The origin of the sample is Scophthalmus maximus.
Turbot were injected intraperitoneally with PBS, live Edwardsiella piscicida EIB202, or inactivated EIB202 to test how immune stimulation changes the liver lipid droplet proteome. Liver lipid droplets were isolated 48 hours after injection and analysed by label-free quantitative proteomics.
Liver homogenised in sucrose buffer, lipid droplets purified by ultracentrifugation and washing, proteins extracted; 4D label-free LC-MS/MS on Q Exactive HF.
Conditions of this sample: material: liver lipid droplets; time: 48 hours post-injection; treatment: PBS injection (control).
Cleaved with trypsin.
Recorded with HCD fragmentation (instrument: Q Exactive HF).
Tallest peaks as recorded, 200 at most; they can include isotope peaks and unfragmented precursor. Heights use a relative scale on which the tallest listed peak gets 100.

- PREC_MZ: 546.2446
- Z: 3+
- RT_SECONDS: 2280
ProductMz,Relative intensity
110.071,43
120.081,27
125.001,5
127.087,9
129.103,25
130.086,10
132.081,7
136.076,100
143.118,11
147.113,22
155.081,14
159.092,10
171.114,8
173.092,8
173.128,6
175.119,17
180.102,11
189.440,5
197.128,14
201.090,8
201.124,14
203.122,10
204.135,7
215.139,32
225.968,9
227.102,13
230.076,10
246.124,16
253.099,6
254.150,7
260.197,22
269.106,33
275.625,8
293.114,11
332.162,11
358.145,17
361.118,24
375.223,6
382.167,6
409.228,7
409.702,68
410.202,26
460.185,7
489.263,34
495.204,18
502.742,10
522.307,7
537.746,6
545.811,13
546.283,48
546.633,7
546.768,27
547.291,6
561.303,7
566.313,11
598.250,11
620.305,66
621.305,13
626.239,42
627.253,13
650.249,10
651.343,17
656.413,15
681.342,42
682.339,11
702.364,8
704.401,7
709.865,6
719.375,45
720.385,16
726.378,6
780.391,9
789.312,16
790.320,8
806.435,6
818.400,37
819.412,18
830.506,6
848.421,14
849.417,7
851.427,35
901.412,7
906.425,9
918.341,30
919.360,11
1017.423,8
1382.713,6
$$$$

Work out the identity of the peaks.
Imm-H 110.071, y1-H2O 129.103, y1-NH3 130.086, Imm-Y 136.076, y1 147.113, y2 260.197, b2 269.106, PEM internal 358.145, MND internal 361.118, y3 375.223, VMND internal 460.185, y4 489.263, b4 495.204, a5 598.250, y5 620.305, y5+i 621.305, b5 626.239, PEMYE internal 650.249, y6 719.375, y6+i 720.385, b6 789.312, b6+i 790.320, y7 848.421, y7+i 849.417, b7 918.341, b8 1017.423

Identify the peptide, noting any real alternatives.
MHPEMYEVMNDIK
Est. probability: 0.99

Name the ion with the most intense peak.
The peak at m/z 136.076 belongs to Imm-Y, i.e. the immonium ion of tyrosine.

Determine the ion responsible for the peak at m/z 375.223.
m/z 375.223 = y3; the last 3 residues (DIK), charge 1+.

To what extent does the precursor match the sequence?
From the calculated m/z, 546.2438, an error of +1.5 ppm follows.

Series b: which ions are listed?
b2, b4, b5, b6, b7 and b8.